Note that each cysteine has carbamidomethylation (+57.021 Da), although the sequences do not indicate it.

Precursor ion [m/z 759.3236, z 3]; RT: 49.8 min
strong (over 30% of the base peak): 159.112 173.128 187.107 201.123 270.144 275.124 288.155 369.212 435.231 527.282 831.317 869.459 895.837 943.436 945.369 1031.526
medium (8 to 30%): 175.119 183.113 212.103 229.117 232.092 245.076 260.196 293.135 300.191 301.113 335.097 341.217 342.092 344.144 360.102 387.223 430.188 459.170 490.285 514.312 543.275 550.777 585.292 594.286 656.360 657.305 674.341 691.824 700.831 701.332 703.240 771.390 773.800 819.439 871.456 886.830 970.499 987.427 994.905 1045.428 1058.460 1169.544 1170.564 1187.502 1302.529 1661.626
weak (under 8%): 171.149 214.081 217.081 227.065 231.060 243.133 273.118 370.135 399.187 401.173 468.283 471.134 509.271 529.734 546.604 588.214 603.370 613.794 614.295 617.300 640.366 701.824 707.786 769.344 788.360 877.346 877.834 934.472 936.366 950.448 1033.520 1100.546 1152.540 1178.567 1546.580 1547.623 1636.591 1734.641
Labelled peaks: 293.135: y2 +HH, 543.275: y4 +LH, 656.360: y5 +L, 771.390: y6 +D, 943.436: y8 +GD, 1058.460: y9 +D, 529.734: y9^2+, 1187.502: y10 +E, 1302.529: y11 +D, 773.800: y13^2+ +DE, 1661.626: y14 +D, 831.317: y14^2+, 895.837: y15^2+ +E, 945.369: y16^2+ +V, 994.905: y17^2+ +V, 1045.428: y18^2+ +T, 187.107: b2 +SV, 288.155: b3 +T, 387.223: b4 +V, 275.124: y2-18, 886.830: y15-18^2+, 936.366: y16-18^2+, 270.144: b3-18, 369.212: b4-18, 468.283: b5-18, 159.112: a2, 173.128: internal VT-28, 183.113: internal VT-18, 201.123: internal VT, 217.081: internal ED-28, 227.065: internal ED-18, 229.117: internal VE, 231.060: internal DD, 245.076: internal ED, 300.191: internal VTV, 342.092: internal EDD-18, 344.144: internal VED, 360.102: internal EDD, 459.170: internal VEDD
Sequence: SVTVVEDDEDEDGDDLLHHH - 0.99
Mods: none; Protein match: Prelamin-A/C (LMNA, P02545); Order not fixed by the main ion series: S1-V2, D8-E9, G13-D14, L17-H18

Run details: Organism: Homo sapiens. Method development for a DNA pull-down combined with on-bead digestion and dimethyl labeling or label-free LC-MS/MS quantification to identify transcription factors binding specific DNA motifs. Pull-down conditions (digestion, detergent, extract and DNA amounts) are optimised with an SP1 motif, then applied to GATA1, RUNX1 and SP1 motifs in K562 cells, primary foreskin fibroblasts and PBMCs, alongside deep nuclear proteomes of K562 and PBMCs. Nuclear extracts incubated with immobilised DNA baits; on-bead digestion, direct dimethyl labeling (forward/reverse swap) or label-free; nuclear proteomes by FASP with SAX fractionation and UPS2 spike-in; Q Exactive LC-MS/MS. Recorded for this sample: strain: K562; treatment: none (nuclear proteome); extract: nuclear extract, FASP digest; method: label-free, SAX fractionation; fraction: SAX pH 3. Fragmentation type: HCD.